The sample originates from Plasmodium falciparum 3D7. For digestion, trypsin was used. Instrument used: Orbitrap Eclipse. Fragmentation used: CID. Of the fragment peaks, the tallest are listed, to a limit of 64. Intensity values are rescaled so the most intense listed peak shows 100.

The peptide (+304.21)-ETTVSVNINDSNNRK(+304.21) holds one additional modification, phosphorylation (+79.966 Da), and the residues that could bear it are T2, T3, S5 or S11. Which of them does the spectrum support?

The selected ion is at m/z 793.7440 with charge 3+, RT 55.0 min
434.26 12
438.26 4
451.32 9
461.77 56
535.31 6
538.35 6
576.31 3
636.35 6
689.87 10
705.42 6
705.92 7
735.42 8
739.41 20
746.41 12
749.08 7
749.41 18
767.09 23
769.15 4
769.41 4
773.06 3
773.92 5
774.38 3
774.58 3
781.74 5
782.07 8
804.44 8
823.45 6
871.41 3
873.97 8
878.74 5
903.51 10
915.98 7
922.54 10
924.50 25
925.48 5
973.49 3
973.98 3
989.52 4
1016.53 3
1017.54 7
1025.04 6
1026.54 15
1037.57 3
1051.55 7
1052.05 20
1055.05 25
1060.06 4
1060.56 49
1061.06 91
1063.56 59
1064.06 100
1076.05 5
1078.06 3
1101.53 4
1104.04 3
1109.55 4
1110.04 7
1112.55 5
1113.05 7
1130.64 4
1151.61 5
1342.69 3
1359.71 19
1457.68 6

Assigned site S5: (+304.21)-ETTVS(+79.97)VNINDSNNRK(+304.21). What is seen for b3 at 636.35 and b4 at 735.42 fits S5 and does not fit T3. Modification at S5 explains b2 at 535.31, b3 at 636.35 and b4 at 735.42; modification at T2 does not. Fits S5, not S11: y5++ at 461.77, y9++ at 689.87 and y10++ at 739.41.

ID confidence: high, 99%
Annotated peaks: 461.77 y5++, 924.50 y14-H3PO4++, 739.41 y10++, 1359.71 b10-H3PO4, 434.26 b1, 689.87 y9++, 922.54 y5, 903.51 b6-H3PO4, 451.32 y1, 873.97 y13-H3PO4++, 804.44 b5-H3PO4, 735.42 b4, 1017.54 b7-H3PO4, 535.31 b2, 1457.68 b10, 636.35 b3, 823.45 y12-H3PO4++, 773.92 y11-H3PO4++, 1151.61 y7, 1130.64 b8-H3PO4, 973.49 y14++, 576.31 y7++, 1037.57 y6